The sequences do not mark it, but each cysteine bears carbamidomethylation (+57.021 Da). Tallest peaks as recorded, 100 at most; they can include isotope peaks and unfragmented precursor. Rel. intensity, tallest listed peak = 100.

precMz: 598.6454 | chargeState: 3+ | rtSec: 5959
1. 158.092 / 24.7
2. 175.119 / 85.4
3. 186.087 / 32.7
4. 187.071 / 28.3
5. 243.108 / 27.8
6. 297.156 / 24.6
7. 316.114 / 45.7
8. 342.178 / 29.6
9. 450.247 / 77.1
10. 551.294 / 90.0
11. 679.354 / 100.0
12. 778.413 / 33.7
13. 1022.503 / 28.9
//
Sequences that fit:
- ANGVVFIADEVQTGFAR (99%)
Elemental formula: C80H124N22O25
Calculated monoisotopic mass: 1792.9108 Da
Explained intensity: 96%
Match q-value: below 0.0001
Source protein: 4-aminobutyrate aminotransferase (gabT, A0A4Y4B4Y3)
Precursor neutral mass: 1792.914 Da
Order not fixed by the main ion series: A1-N2, V5-A8, D9-E10, G14-A16
Labelled peaks: y1 (175.119), y4 (450.247), y5 (551.294), y6 (679.354), y7 (778.413), y9 (1022.503), b2 (186.087), b3 (243.108), b4 (342.178), a2 (158.092), internal-AD (187.071), internal-ADE (316.114)

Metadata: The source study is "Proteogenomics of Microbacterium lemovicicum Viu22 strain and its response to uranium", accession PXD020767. In terms of species, the sample is from Microbacterium sp. LEw-1055. The sample: strain: Viu22. Proteins were proteolysed with trypsin. Acquisition instrument: Q Exactive HF.